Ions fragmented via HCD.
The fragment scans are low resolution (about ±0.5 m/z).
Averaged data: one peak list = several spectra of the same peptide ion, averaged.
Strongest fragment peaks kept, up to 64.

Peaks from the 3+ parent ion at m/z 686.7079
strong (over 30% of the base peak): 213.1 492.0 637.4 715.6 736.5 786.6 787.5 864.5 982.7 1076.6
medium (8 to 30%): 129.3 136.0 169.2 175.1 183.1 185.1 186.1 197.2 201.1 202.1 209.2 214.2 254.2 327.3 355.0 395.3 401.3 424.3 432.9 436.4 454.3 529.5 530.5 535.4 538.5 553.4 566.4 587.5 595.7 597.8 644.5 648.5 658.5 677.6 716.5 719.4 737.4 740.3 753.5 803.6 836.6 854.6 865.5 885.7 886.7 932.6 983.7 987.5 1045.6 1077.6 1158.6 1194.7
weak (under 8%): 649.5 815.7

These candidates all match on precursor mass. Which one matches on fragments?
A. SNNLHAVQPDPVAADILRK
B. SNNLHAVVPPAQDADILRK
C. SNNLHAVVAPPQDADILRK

A - SNNLHAVQPDPVAADILRK.

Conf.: 99%
Interpreted peaks: 786.6 (y(7)) | 982.7 (y(9)) | 492.0 (y(9) 2+) | 864.5 (b(8)) | 736.5 (b(7)) | 1076.6 (b(10)) | 787.5 (y(7) M+1) | 715.6 (y(6)) | 637.4 (b(6)) | 529.5 (y(4)) | 983.7 (y(9) M+1) | 885.7 (y(8)) | 644.5 (y(5)) | 865.5 (b(8) M+1) | 566.4 (b(5)) | 587.5 (b(11) 2+) | 1077.6 (b(10) M+1) | 1194.7 (y(11)) | 737.4 (b(7) M+1) | 716.5 (y(6) M+1) | 401.3 (a(4)) | 597.8 (y(11) 2+) | 432.9 (b(8) 2+) | 202.1 (b(2)) | 530.5 (y(4) M+1) | 886.7 (y(8) M+1) | 185.1 (b(2)-NH3) | 815.7 (y(15) 2+)